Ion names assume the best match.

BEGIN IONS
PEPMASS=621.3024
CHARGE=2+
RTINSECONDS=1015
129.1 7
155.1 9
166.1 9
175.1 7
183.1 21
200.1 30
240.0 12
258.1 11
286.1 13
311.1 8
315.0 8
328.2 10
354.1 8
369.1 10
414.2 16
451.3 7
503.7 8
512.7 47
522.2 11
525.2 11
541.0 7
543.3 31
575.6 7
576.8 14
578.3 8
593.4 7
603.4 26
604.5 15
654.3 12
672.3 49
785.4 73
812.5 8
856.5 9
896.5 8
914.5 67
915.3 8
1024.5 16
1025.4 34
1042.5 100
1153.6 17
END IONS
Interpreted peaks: y2+ +TR(+10.01) (286.1), y3+ +Q (414.2), y4+ +E (543.3), y5+ +E (672.3), y6+ +L (785.4), y7+ +E (914.5), y8+ +Q (1042.5), b2+ +AQ (200.1), b3+ +Q (328.2), y4-H2O+ (525.2), y5-H2O+ (654.3), y7-H2O+ (896.5), y8-H2O+ (1024.5), y9-NH3+ (1153.6), y9-H2O++ (576.8), b2-NH3+ (183.1), b3-NH3+ (311.1)
Rank 1: AQQELEEQTR(+10.01)
How sure: almost certain
Mods: a heavy SILAC label on R10; Calculated mass: 1240.5923 Da; Matched intensity: 64%; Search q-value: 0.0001; Organism: Homo sapiens; Neutral mass: 1240.590 Da

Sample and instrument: The sample comes from Homo sapiens. SILAC-labelled HEK293 Flp-In T-REx cells, siRNA knockdown for 72 h, equal lysate amounts mixed, urea lysis, reduction/alkylation, tryptic in-solution digestion; Vanquish Neo UHPLC coupled to Orbitrap Ascend Tribrid. Sample conditions: strain: HEK293 Flp-In T-REx; material: whole cell lysate; medium: SILAC DMEM high glucose with 10% dialyzed FBS; time: 72 h after siRNA transfection; silac mix: TRABD siRNA versus non-targeting siRNA. Cleavage enzyme: trypsin. Run on Orbitrap Ascend, fragmented with HCD. Fragments were measured at unit resolution, so match them within 0.5 m/z.